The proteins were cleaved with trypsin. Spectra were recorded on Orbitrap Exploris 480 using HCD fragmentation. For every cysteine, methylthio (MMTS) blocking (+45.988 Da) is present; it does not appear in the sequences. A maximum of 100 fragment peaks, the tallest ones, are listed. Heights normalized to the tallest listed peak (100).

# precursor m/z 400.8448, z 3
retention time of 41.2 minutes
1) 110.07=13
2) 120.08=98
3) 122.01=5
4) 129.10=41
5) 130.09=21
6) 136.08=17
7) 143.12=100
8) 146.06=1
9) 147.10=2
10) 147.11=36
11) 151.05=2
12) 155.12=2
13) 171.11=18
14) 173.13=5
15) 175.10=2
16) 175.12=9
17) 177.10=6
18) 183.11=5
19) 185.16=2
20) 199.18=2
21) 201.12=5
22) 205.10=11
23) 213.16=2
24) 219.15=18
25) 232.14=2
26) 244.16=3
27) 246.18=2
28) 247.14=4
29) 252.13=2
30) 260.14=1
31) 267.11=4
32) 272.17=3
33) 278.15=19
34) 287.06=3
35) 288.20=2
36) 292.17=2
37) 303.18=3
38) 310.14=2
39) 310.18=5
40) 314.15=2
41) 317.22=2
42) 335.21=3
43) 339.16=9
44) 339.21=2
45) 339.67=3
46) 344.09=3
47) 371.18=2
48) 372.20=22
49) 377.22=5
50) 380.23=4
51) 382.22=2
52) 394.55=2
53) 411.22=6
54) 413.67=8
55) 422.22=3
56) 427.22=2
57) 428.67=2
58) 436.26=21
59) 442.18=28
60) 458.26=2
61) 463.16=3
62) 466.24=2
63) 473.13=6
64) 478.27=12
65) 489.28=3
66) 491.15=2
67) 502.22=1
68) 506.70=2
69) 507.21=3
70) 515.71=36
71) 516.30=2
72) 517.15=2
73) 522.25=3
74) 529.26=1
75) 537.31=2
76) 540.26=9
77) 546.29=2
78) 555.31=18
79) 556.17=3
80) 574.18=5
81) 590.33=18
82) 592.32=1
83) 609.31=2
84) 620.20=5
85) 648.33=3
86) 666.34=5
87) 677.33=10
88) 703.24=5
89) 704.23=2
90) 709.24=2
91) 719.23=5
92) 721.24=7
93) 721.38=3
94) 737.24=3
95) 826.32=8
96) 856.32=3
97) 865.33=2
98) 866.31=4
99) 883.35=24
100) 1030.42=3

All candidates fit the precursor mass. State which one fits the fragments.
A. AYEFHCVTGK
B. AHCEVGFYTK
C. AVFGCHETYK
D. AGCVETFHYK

Answer: C

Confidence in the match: 99%
Peak labels: 143.12 = a2, 120.08 = imm F, 129.10 = y1-H2O, 515.71 = y8^2, 147.11 = y1, 442.18 = y7^2, 883.35 = y7, 130.09 = y1-NH3, 171.11 = b2, 219.15 = internal-VF-CO, 136.08 = imm Y, 110.07 = imm H, 205.10 = internal-FG, 677.33 = y5, 339.16 = y5^2, 540.26 = y4, 413.67 = y6^2, 826.32 = y6, 177.10 = internal-FG-CO, 411.22 = y3, 473.13 = internal-GCHE, 310.18 = y2, 866.31 = y7-NH3, 247.14 = internal-VF, 267.11 = internal-HE, 344.09 = internal-GCH, 522.25 = y4-H2O, 1030.42 = y8, 287.06 = internal-CH, 506.70 = y8-H2O^2, 491.15 = internal-FGCH, 865.33 = y7-H2O, 292.17 = y2-H2O, 517.15 = internal-CHET